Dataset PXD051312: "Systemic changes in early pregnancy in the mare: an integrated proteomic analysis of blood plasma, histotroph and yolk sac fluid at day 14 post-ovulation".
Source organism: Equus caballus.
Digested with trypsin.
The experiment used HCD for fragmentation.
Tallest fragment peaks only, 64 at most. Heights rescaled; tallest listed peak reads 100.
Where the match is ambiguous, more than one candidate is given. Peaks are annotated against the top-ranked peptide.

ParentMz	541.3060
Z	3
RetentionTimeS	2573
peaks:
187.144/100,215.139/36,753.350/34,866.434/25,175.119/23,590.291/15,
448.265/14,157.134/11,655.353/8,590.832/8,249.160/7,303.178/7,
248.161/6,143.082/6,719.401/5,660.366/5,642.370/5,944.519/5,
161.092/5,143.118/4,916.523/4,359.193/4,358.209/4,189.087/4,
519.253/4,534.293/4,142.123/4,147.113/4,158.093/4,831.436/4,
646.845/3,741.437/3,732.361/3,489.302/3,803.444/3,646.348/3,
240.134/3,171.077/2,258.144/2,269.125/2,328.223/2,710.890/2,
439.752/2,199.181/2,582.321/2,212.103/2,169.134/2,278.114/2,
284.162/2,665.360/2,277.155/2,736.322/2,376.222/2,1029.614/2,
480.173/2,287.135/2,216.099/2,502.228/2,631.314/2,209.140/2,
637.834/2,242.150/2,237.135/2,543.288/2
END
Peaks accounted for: 175.119 y1 | 448.265 y7++ | 157.134 a2 | 655.353 y11++ | 590.832 y10++ | 719.401 y12++ | 642.370 y5-NH3 | 534.293 y9++ | 158.093 y1-NH3 | 646.845 y11-NH3++ | 741.437 y6-NH3 | 710.890 y12-NH3++ | 439.752 y7-NH3++ | 582.321 y10-NH3++
Proposed sequence: AIKELGDHVTNLRR
Probability correct: 90%
Also possible: none
Precursor mass error: -6.0 ppm
Explained intensity: 21%
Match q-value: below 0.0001
Neutral mass: 1620.896 Da
Likely interfering peptide: TLIYGDDKR, charge 2, m/z 540.79; its peaks: 215.139 b2 | 328.223 b3 | 590.291 y5 | 753.350 y6 | 866.434 y7